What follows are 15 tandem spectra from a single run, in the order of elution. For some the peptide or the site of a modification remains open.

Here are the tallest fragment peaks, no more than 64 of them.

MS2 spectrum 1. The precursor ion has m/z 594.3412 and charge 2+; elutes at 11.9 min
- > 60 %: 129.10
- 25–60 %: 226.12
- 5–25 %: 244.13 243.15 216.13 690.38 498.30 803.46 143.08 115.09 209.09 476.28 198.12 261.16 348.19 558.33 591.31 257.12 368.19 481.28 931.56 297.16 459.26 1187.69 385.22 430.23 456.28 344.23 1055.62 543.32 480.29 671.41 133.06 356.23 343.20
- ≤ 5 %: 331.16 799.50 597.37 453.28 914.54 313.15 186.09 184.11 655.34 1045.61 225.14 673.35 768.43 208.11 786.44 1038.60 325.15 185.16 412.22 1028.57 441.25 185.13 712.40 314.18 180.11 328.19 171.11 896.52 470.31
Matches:
#1 AANKIVDKSKN (0.99)
Chemical formula: C50H90N16O17
Calculated monoisotopic mass: 1186.6670 Da
Peptide ends: one end was not made by the enzyme
Stretches of unproven order: none
Marked peaks:
a(2)	115.09
y(1)	133.06
b(2)	143.08
AN internal	186.09
KS-18 internal	198.12
KS internal	216.13
y(2)-18	243.15
y(2)-17	244.13
b(3)	257.12
y(2)	261.16
ANK internal	314.18
IVD internal	328.19
y(3)-17	331.16
VDK internal	343.20
KSK internal	344.23
y(3)	348.19
NKI internal	356.23
b(4)-17	368.19
b(4)	385.22
VDKS internal	430.23
KIVD internal	456.28
y(4)-17	459.26
a(5)	470.31
y(4)	476.28
b(5)-18	480.29
b(5)-17	481.28
b(5)	498.30
y(5)	591.31
b(6)	597.37
y(6)-17	673.35
y(6)	690.38
b(7)	712.40
y(7)-17	786.44
y(7)	803.46
y(8)-17	914.54
y(8)	931.56
y(9)-17	1028.57
b(10)-17	1038.60
y(9)	1045.61
b(10)	1055.62

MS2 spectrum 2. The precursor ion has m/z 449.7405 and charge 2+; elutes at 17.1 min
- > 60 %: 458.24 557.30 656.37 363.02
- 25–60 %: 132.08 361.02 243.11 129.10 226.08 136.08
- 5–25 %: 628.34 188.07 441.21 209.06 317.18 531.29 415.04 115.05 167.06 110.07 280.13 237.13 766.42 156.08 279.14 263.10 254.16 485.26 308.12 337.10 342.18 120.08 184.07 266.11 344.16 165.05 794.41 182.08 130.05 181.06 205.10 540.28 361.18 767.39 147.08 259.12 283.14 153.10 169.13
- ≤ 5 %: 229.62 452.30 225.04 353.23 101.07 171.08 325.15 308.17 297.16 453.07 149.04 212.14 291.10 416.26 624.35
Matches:
#1 NQVVPRAD (0.99)
Chemical formula: C37H63N13O13
Calculated monoisotopic mass: 897.4668 Da
Peptide ends: one end was not made by the enzyme
Stretches of unproven order: N1-Q2, R6-D8
Marked peaks:
immonium Q	101.07
b(2)-17	226.08
y(4)(2+)	229.62
b(2)	243.11
b(3)-17	325.15
b(3)	342.18
y(3)-17	344.16
VPR internal	353.23
y(3)	361.18
y(4)-17	441.21
VVPR internal	452.30
y(4)	458.24
y(5)-17	540.28
y(5)	557.30
y(6)	656.37
y(7)-18	766.42

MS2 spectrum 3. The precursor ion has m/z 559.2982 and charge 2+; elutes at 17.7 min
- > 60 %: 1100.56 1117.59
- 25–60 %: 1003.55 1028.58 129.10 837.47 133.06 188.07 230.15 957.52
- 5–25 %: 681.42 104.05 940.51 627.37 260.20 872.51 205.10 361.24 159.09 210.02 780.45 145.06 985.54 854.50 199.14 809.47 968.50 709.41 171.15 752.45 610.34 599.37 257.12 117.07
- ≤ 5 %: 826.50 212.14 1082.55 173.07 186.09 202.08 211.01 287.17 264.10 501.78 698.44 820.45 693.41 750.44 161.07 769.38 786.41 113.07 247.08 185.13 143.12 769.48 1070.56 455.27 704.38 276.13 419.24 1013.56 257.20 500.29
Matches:
#1 SGGIRRVAGMN (0.99)
Chemical formula: C44H80N18O14S
Calculated monoisotopic mass: 1116.5822 Da
Peptide ends: one end was not made by the enzyme
Stretches of unproven order: S1-G2, I4-R6, V7-G9
Marked peaks:
immonium M	104.05
a(2)	117.07
y(1)	133.06
b(2)	145.06
b(3)	202.08
y(2)-17	247.08
y(2)	264.10
b(9)-17(2+)	419.24
a(6)	599.37
b(6)-17	610.34
b(6)	627.37
b(7)-17	709.41
b(8)-17	780.45
y(7)-17	786.41
a(9)	826.50
b(9)-17	837.47
b(9)	854.50
b(10)-17	968.50
b(10)	985.54
precursor	1117.59

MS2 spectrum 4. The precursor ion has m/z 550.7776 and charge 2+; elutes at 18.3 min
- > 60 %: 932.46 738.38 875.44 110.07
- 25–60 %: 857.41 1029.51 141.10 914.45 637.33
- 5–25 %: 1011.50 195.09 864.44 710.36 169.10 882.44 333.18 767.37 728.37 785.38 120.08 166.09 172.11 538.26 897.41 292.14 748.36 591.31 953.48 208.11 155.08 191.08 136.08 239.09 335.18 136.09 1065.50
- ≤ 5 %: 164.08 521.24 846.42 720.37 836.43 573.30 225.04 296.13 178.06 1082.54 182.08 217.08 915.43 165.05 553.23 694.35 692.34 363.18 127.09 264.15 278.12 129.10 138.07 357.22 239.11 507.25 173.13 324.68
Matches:
#1 APGHTVRSEF (0.99)
Chemical formula: C48H73N15O15
Calculated monoisotopic mass: 1099.5411 Da
Peptide ends: one end was not made by the enzyme
Stretches of unproven order: R7-E9
Marked peaks:
immonium H	110.07
immonium F	120.08
PG-28 internal	127.09
a(2)	141.10
PG internal	155.08
y(1)	166.09
b(2)	169.10
GH internal	195.09
b(3)-18	208.11
SE internal	217.08
HT internal	239.11
GHT-18 internal	278.12
PGH internal	292.14
GHT internal	296.13
a(4)	335.18
TVR internal	357.22
b(4)	363.18
y(4)-17	521.24
y(4)	538.26
y(5)	637.33
y(6)-18	720.37
y(6)	738.38
y(7)	875.44
y(8)-18	914.45
y(8)-17	915.43
y(8)	932.46
y(9)-18	1011.50
y(9)	1029.51

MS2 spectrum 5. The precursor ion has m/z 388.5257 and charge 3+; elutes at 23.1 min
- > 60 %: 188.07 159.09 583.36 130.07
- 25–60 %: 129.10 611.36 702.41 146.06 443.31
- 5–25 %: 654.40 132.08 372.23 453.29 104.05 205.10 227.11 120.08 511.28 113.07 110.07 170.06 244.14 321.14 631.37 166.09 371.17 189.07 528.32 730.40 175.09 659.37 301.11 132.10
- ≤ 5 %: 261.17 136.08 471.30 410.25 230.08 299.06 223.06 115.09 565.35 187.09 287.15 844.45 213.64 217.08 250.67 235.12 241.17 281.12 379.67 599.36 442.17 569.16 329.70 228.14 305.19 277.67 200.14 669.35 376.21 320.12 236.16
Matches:
#1 SRKVGMANDW (0.99)
Chemical formula: C49H78N16O15S
Calculated monoisotopic mass: 1162.5553 Da
Peptide ends: one end was not made by the enzyme
Stretches of unproven order: S1-R2
Marked peaks:
immonium M	104.05
immonium W	159.09
y(1)-18	187.09
y(1)	205.10
b(2)-17	227.11
b(4)(2+)	236.16
b(2)	244.14
AND internal	301.11
y(2)	320.12
b(3)	372.23
a(4)	443.31
b(4)-18	453.29
b(4)	471.30
b(5)	528.32
a(6)	631.37
b(6)	659.37
a(7)	702.41
b(7)	730.40
b(8)	844.45

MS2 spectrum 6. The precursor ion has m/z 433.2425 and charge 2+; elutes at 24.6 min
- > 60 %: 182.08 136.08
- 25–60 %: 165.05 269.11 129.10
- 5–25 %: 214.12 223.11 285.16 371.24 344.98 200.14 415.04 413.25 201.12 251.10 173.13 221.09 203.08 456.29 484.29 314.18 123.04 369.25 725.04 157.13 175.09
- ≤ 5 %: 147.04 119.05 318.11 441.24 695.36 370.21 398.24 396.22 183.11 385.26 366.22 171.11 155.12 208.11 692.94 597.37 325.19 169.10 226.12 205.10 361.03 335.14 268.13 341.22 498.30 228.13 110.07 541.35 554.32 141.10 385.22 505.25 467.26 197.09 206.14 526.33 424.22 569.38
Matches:
#1 AKNVALSY (0.99)
Chemical formula: C39H64N10O12
Calculated monoisotopic mass: 864.4705 Da
Peptide ends: one end was not made by the enzyme
Stretches of unproven order: A1-K2
Marked peaks:
immonium Y	136.08
VA internal	171.11
LS-28 internal	173.13
y(1)	182.08
b(2)-17	183.11
b(2)	200.14
LS internal	201.12
NV internal	214.12
y(2)-18	251.10
y(2)	269.11
NVA internal	285.16
b(3)	314.18
b(4)-17	396.22
NVAL internal	398.24
b(4)	413.25
a(5)	456.29
b(5)-17	467.26
b(5)	484.29
a(6)	569.38
b(6)	597.37

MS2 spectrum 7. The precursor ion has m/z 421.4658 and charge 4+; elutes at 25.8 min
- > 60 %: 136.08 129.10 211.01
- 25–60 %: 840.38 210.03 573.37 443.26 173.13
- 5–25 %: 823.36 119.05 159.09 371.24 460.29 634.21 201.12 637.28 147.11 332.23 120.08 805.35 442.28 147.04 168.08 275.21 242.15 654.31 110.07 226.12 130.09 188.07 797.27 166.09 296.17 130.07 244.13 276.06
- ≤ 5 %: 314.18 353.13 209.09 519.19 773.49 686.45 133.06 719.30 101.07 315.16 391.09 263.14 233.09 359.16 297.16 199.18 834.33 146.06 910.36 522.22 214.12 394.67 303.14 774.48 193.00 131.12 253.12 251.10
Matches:
#1 YDKDC[Carbamidomethyl]DLSIIQGKK (0.99)
Chemical formula: C72H119N19O25S
Calculated monoisotopic mass: 1681.8345 Da
Peptide ends: one end was not made by the enzyme
Stretches of unproven order: Y1-D4, C5-D6
Marked peaks:
immonium Q	101.07
y(1)-18	129.10
y(1)-17	130.09
immonium Y	136.08
y(1)	147.11
a(2)	251.10
y(2)	275.21
QGK internal	314.18
y(3)	332.23
DKD internal	359.16
DC[Carbamidomethyl]D internal	391.09
y(4)-18	442.28
y(4)-17	443.26
y(4)	460.29
DKDC[Carbamidomethyl] internal	519.19
b(4)	522.22
y(5)	573.37
y(6)	686.45
y(7)	773.49
b(6)	797.27
b(7)	910.36

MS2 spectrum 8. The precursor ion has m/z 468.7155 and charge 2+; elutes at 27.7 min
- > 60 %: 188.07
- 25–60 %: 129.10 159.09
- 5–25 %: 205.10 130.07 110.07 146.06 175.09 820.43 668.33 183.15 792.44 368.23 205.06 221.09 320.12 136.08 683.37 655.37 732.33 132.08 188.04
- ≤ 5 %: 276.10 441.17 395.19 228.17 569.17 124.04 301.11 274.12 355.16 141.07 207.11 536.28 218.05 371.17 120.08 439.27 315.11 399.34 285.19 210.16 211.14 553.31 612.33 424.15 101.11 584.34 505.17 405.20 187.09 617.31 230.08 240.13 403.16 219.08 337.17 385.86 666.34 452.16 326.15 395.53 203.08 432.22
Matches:
#1 KVGM[Oxidation]ANDW (0.90)
Chemical formula: C40H61N11O13S
Calculated monoisotopic mass: 935.4171 Da
Peptide ends: one end was not made by the enzyme
Stretches of unproven order: K1-V2, A5-N6
Marked peaks:
a(1)	101.11
immonium W	159.09
y(1)-18	187.09
y(1)	205.10
b(2)-18	210.16
b(2)-17	211.14
b(2)	228.17
b(3)	285.19
y(2)	320.12
b(4)-64	368.23
b(4)	432.22
b(5)-64	439.27
b(6)-64	553.31
b(6)	617.31
b(7)-64	668.33
b(7)	732.33

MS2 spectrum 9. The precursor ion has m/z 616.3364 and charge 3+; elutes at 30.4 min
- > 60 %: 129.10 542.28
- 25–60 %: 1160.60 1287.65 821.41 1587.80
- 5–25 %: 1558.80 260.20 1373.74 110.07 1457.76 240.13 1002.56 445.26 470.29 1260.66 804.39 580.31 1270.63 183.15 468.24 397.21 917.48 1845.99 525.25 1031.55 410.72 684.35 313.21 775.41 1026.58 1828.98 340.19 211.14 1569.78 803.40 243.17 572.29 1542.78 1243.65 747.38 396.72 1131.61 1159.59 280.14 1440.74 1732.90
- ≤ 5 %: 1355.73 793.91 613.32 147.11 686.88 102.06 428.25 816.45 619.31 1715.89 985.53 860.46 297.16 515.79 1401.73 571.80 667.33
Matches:
#1 RRNN[Deamidated]AAHPIEQIGEKL (0.75)
#2 RRN[Deamidated]NAAHPIEQIGEKL (0.15)
Marked peaks (best match):
immonium E	102.06
immonium H	110.07
PI-28 internal	183.15
PI internal	211.14
y(2)-17	243.17
y(2)	260.20
AAH internal	280.14
b(2)	313.21
PIE internal	340.19
y(4)-18	428.25
PIEQ internal	468.24
b(4)-17	525.25
b(4)	542.28
b(10)-18(2+)	571.80
b(5)	613.32
b(6)-17	667.33
b(6)	684.35
b(7)-18	803.40
b(7)-17	804.39
y(7)	816.45
b(7)	821.41
y(9)	1026.58
b(9)	1031.55
b(10)	1160.60
b(11)-18	1270.63
a(12)	1373.74
b(12)	1401.73
b(13)-18	1440.74
b(14)-18	1569.78
b(14)	1587.80
b(15)	1715.89

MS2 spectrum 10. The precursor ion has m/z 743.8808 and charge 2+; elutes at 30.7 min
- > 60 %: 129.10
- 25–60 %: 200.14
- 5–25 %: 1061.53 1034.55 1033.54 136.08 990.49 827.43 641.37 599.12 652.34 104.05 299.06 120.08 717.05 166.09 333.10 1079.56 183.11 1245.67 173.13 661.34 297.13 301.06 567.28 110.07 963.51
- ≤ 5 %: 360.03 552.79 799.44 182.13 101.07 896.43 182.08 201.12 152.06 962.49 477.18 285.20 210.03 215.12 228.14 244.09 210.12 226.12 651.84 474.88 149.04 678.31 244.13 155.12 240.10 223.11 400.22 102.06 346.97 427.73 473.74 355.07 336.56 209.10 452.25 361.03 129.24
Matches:
#1 KRIQDGEYAKMF isolated at M+1 (0.99)
Chemical formula: C66H104N18O19S
Calculated monoisotopic mass: 1484.7446 Da
Stretches of unproven order: K1-R2, I3-D5, G6-E7
Marked peaks:
immonium Q	101.07
immonium E	102.06
immonium M	104.05
immonium F	120.08
immonium Y	136.08
y(1)	166.09
b(2)	285.20
y(2)	297.13
b(5)	641.37
b(11)-18(2+)	651.84
b(11)-18(2+) M+1	652.34
a(7)	799.44
b(7)	827.43
b(8)	990.49
a(9)	1033.54
b(9)	1061.53

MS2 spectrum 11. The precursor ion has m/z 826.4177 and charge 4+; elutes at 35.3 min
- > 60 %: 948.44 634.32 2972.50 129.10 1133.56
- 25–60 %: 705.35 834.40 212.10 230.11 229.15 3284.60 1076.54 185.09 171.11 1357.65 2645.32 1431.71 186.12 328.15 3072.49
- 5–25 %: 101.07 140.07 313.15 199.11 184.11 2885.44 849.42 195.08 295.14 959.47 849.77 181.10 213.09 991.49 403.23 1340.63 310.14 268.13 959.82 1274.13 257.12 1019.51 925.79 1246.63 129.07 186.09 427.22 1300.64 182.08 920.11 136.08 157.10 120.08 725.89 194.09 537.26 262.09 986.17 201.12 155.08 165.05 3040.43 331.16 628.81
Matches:
#1 QTTPTEVTQITRDDTIAGQLGKNEAPSSRTS (0.90)
Chemical formula: C135H228N42O54
Calculated monoisotopic mass: 3301.6386 Da
Peptide ends: one end was not made by the enzyme
Stretches of unproven order: Q1-T2, P4-E6, T8-A17, G18-Q19, S27-S31
Marked peaks:
a(1)	101.07
AG internal	129.07
PS-28 internal	157.10
LG internal	171.11
TP-18 internal	181.10
PS internal	185.09
GQ internal	186.09
GK internal	186.12
TP internal	199.11
VT internal	201.12
b(2)-18	212.10
b(2)-17	213.09
b(2)	230.11
AGQ internal	257.12
PTE-18 internal	310.14
b(3)-18	313.15
PTE internal	328.15
b(3)	331.16
PTEV internal	427.22
y(5)	537.26
y(6)	634.32
y(7)	705.35
y(8)	834.40
y(24)(3+)	849.42
y(9)	948.44
y(28)(3+)	991.49
y(10)	1076.54
y(11)	1133.56
y(12)	1246.63
y(13)-17	1357.65
y(14)	1431.71
y(25)	2645.32
y(28)	2972.50

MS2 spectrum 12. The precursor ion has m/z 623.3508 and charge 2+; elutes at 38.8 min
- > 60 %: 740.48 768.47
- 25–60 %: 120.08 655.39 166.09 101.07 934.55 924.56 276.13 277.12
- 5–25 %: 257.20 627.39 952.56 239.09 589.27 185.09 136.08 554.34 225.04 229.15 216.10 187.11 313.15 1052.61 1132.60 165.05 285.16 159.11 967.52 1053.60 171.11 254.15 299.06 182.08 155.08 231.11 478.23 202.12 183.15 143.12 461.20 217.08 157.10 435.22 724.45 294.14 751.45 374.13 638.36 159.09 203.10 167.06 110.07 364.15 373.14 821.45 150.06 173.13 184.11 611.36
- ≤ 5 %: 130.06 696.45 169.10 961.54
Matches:
#1 IGNIRTLPSQF (0.99)
Chemical formula: C56H92N16O16
Calculated monoisotopic mass: 1244.6877 Da
Peptide ends: one end was not made by the enzyme
Stretches of unproven order: I4-R5, P8-S9
Marked peaks:
immonium Q	101.07
immonium F	120.08
a(2)	143.12
y(1)	166.09
b(2)	171.11
y(2)-18	276.13
y(2)-17	277.12
b(3)	285.16
y(2)	294.14
PSQ internal	313.15
y(3)-17	364.15
y(4)-17	461.20
y(4)	478.23
b(5)	554.34
a(6)	627.39
b(6)-17	638.36
b(6)	655.39
a(7)	740.48
b(7)-17	751.45
b(7)	768.47
a(9)	924.56
b(9)-18	934.55
b(9)	952.56
y(8)	961.54
y(10)	1132.60

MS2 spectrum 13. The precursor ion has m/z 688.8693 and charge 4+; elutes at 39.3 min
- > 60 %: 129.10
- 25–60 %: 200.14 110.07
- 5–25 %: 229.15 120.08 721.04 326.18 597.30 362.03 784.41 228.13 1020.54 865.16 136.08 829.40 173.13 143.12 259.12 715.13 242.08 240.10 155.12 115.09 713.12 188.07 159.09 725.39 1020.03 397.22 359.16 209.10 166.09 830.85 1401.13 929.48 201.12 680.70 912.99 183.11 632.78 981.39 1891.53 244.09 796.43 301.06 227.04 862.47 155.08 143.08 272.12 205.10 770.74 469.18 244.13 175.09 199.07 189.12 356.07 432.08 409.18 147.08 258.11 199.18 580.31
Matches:
#1 NLKDSGVDVTVGLRSGSATVAKAEAHGL (0.90)
Chemical formula: C116H198N36O41
Calculated monoisotopic mass: 2751.4515 Da
Peptide ends: one end was not made by the enzyme
Stretches of unproven order: N1-L2, K3-D8, V11-T19, A23-E24, G27-L28
Marked peaks:
immonium H	110.07
y(2)	189.12
a(2)	200.14
b(2)	228.13
SGV internal	244.13
GVD internal	272.12
y(3)	326.18
DSGV internal	359.16
y(4)	397.22
AEAH internal	409.18
y(6)	597.30
y(7)	725.39
y(8)	796.43
b(8)	829.40
y(18)(2+)	862.47
y(19)(2+)	912.99
b(19)(2+)	929.48

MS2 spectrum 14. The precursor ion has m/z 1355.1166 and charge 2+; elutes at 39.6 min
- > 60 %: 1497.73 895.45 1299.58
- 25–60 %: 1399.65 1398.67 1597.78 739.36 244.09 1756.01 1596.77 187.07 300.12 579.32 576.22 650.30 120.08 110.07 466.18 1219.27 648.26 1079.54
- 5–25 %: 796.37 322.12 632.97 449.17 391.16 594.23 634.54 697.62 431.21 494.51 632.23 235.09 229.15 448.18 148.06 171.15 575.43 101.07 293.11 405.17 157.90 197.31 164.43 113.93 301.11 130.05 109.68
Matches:
#1 VVTAAHC[Carbamidomethyl]GVTTSDVVVAGEFDQGSSSE (0.90)
Chemical formula: C112H177N31O45S
Calculated monoisotopic mass: 2708.2236 Da
Peptide ends: one end was not made by the enzyme
Stretches of unproven order: V1-H6, T10-D13, V16-D21, G23-S24
Marked peaks:
immonium Q	101.07
immonium H	110.07
immonium F	120.08
y(1)-18	130.05
y(1)	148.06
a(2)	171.15
GE internal	187.07
y(2)	235.09
DQ internal	244.09
DQG internal	301.11
y(3)	322.12
FDQ internal	391.16
FDQG internal	448.18
GEFD internal	449.17
y(5)	466.18
y(6)-18	576.22
b(6)	579.32
y(6)	594.23
b(13)(2+)	650.30
b(7)	739.36
b(8)	796.37
b(9)	895.45
b(11)-18	1079.54
b(13)	1299.58
b(14)	1398.67
b(15)	1497.73

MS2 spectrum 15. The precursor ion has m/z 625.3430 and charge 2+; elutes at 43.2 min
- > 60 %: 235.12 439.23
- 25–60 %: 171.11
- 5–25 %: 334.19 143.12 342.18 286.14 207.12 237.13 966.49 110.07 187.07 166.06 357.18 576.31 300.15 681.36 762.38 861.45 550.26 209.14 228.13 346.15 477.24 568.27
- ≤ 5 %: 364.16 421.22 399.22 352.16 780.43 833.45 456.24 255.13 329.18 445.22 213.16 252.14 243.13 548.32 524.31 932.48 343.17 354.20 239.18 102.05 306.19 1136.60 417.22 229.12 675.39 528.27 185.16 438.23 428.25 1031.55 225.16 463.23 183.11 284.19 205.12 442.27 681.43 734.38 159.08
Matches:
#1 IGIGEVLEPHVS (0.99)
Chemical formula: C56H92N14O18
Calculated monoisotopic mass: 1248.6714 Da
Peptide ends: one end was not made by the enzyme
Stretches of unproven order: G4-E5, V11-S12
Marked peaks:
immonium E	102.05
immonium H	110.07
a(2)	143.12
b(2)	171.11
y(2)	205.12
GIG internal	228.13
b(3)	284.19
GEV internal	286.14
IGE internal	300.15
PHV internal	334.19
y(3)	342.18
EPH-18 internal	346.15
GIGE internal	357.18
EPH internal	364.16
IGEV internal	399.22
y(4)-18	421.22
y(4)	439.23
EPHV internal	463.23
LEPH internal	477.24
y(5)-18	550.26
y(5)	568.27
y(6)	681.36
y(7)	780.43
y(9)	966.49
y(11)	1136.60

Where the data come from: Species of origin: Pseudomonas aeruginosa PAO1. A Coomassie-stained gel band of the protein PfpC from Pseudomonas aeruginosa MPAO1 was digested in-gel and analysed by LC-MS/MS. The aim was to map its N-terminal sequence and detect its degradation. Gel band destained, reduced with DTT, alkylated with iodoacetamide, digested in-gel with trypsin, chymotrypsin or Glu-C, peptides extracted with acetonitrile and formic acid; LC-MS/MS on Q Exactive HF. Experimental condition: strain: MPAO1; extract: in-gel protease digest. The proteins had been digested by chymotrypsin. MS used: Q Exactive HF.